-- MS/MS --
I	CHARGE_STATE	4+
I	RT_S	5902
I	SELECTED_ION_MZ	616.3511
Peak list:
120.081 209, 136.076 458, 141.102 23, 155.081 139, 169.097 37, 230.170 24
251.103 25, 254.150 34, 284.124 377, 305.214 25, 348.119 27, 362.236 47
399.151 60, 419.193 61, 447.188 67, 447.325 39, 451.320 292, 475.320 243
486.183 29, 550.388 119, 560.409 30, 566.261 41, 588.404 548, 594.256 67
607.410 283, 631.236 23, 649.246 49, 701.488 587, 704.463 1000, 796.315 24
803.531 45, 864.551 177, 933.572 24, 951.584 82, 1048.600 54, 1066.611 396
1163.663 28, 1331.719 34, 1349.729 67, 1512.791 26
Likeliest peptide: [TMTpro]-GIILYSDPADYFVPGVK[TMTpro]
Confidence: 99%
Molecular formula: C105[13C]14H182N20[15N]4O31
Calculated monoisotopic mass: 2461.3754 Da
Share of listed intensity explained: 95%
Bonds covered: 15 of 16
From protein: Glutamate carboxypeptidase 2 (Folh1, P70627)
Protein's organism: Rattus norvegicus
Stretches of unproven order: A9-D10
Marked peaks:
y4	704.463
b4	701.488
b3	588.404
imm Y	136.076
b7	1066.611
int(DPA)	284.124
y1	451.320
y3	607.410
b2	475.320
imm F	120.081
b5	864.551
int(PG)	155.081
y2	550.388
b6	951.584
b10	1349.729
int(PADY)	447.188
int(PADYF)	594.256
int(DPAD)	399.151
b7-H2O	1048.600
b1	362.236
y5	803.531
a2	447.325
int(PA)	169.097
b10-H2O	1331.719
int(VPG)	254.150
a3	560.409
b8	1163.663
b11	1512.791
int(YS)	251.103
tag ion	305.214
b6-H2O	933.572
int(PA-CO)	141.102

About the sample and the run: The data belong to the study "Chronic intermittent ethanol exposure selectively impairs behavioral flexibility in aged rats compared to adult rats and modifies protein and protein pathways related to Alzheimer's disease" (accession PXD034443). The sample originates from Rattus norvegicus. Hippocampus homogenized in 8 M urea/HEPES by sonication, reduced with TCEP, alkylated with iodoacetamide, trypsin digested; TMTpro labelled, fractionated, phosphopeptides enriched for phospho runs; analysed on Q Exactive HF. Recorded for this sample: material: hippocampus; time: aged (70 weeks old at start); tmt mix: ethanol gavage and water gavage rats; fraction: 12. Protease used: trypsin. Instrument: Q Exactive HF.